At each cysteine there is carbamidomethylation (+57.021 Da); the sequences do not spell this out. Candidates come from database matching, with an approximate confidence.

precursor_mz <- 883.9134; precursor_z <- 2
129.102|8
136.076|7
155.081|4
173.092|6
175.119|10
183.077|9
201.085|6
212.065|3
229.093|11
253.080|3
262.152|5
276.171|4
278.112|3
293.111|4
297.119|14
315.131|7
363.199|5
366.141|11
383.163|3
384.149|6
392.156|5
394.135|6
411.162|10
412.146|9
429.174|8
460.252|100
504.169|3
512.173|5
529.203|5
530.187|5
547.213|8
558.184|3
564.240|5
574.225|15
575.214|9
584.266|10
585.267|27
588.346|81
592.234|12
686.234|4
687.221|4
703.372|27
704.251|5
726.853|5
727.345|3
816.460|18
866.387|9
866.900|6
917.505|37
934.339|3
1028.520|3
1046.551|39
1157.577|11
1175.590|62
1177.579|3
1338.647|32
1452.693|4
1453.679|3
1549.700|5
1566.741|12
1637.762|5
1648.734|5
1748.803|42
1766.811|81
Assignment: EANNYEETLDKPTSR
Certainty: confident
Could also be: none in contention
PTMs: none
Formula: C73H115N21O30
Monoisotopic mass: 1765.8119 Da
Precursor error: +0.2 ppm
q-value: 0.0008
Protein match: Secretogranin-3 (Scg3, P47867)
Position in protein: 207-221
Neutral mass: 1765.812 Da
Residues the ladder does not order: none
Ions assigned: y4 (460.25); y5 (588.35); prec (1766.81); y10 (1175.59); y9 (1046.55); y8 (917.51); y11 (1338.65); y6 (703.37); y7 (816.46); b5-H2O (574.23); b3-H2O (297.12); y13 (1566.74); b5 (592.23); y10-H2O (1157.58); int. NN (229.09); y1 (175.12); b4-H2O (411.16); b2-H2O (183.08); b4-NH3 (412.15); b5-NH3 (575.21); b4 (429.17); Imm-Y (136.08); b3 (315.13); a2 (173.09); b2 (201.09); a5 (564.24); b6-NH3 (704.25); y3 (363.20); int. NNY (392.16); y13-NH3 (1549.70); y12++ (726.85); y2 (262.15); y14 (1637.76); y12 (1452.69); int. YE (293.11); int. NY (278.11); b8-NH3 (934.34)

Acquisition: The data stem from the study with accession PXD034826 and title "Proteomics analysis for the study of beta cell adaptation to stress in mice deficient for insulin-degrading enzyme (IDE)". Origin (species): Mus musculus. The sample: strain: NOD; material: pancreatic islets. Digestion: trypsin. MS instrument: timsTOF. Processing: isotope clusters collapsed and converted to charge 1; other peaks left as measured.